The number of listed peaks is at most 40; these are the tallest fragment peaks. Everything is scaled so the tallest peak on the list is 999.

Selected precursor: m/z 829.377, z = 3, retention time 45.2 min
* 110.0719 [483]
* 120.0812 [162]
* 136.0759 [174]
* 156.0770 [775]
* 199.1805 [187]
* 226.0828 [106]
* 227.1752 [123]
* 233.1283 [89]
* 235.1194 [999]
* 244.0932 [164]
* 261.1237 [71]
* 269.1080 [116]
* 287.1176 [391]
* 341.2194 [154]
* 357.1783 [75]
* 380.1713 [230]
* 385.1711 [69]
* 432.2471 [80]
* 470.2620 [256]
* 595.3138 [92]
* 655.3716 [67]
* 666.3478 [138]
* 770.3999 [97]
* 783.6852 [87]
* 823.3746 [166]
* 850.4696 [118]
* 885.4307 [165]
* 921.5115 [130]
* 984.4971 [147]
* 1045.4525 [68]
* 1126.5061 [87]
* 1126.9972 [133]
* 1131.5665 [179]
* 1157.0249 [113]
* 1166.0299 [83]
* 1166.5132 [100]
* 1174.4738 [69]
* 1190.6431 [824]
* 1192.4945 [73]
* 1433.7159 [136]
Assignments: 156.0770 y1, 287.1176 y2, 655.3716 y5, 770.3999 y6, 885.4307 y7, 984.4971 y8, 1131.5665 y9, 1126.5061 y18^2, 783.6852 y19^3, 235.1194 b2, 1192.4945 b10, 1166.0299 b19^2, 269.1080 y2-18, 1166.5132 y19-17^2, 380.1713 b3-18, 1174.4738 b10-18, 1157.0249 b19-18^2, 823.3746 precursor-18^3, 233.1283 int(PY-28), 261.1237 int(PY), 110.0719 H immonium, 120.0812 F immonium, 136.0759 Y immonium
Ranked matches:
1) HPYETQSDSFYFVDDRLVMH	0.90
Modifications: none
Molecular formula: C112H156N28O35S
Theoretical neutral mass: 2485.1009 Da
Protein: Protein unc-119 homolog A (UNC119, Q13432)
Residues: 210-229
Organism: Homo sapiens
Neutral mass: 2485.109 Da
Residues whose order the peaks leave open: Y3-F10, R16-V18

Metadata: The sample under study is from Homo sapiens. Tandem mass spectra were obtained by HCD.